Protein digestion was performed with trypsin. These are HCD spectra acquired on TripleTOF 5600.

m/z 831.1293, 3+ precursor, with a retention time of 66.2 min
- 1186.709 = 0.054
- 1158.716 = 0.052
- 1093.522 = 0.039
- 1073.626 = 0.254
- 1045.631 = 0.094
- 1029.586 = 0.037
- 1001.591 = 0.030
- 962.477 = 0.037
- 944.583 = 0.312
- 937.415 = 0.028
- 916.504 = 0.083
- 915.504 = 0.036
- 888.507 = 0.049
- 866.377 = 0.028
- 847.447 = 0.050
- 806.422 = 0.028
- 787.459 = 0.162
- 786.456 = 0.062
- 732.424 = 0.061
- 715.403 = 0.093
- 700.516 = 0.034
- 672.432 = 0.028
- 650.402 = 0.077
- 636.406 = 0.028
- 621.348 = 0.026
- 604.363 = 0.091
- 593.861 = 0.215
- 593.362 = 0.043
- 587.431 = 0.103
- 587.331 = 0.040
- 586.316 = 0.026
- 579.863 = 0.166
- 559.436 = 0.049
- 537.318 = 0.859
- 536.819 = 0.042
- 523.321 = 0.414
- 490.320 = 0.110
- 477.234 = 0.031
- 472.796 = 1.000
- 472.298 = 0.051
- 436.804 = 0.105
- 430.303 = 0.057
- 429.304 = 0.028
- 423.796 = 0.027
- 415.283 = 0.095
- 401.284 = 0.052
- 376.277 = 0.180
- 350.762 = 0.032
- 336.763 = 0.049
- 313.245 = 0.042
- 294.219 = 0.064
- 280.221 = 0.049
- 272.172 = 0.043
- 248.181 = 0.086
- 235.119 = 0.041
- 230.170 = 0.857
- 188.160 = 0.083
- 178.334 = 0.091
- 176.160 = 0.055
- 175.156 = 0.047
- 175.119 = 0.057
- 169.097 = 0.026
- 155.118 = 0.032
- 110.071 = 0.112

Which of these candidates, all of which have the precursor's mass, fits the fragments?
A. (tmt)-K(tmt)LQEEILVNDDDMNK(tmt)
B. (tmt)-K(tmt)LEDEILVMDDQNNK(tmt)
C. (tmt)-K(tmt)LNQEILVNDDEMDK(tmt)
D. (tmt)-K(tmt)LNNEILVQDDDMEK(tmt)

Option B: (tmt)-K(tmt)LEDEILVMDDQNNK(tmt). Matched ions (b and y): 7 for A, 19 for B, 5 for C and 5 for D.

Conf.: 0.99
Peaks accounted for: 230.170: cleaved tag | 294.219: b1 2+ | 350.762: b2 2+ | 376.277: y1 | 415.283: b3 2+ | 472.796: b4 2+ | 490.320: y2 | 537.318: b5 2+ | 559.436: a1 | 587.431: b1 | 593.861: b6 2+ | 604.363: y3 | 650.402: b7 2+ | 700.516: b2 | 715.403: y4-NH3 | 732.424: y4 | 847.447: y5 | 944.583: b4 | 962.477: y6 | 1045.631: a5 | 1073.626: b5 | 1093.522: y7 | 1158.716: a6 | 1186.709: b6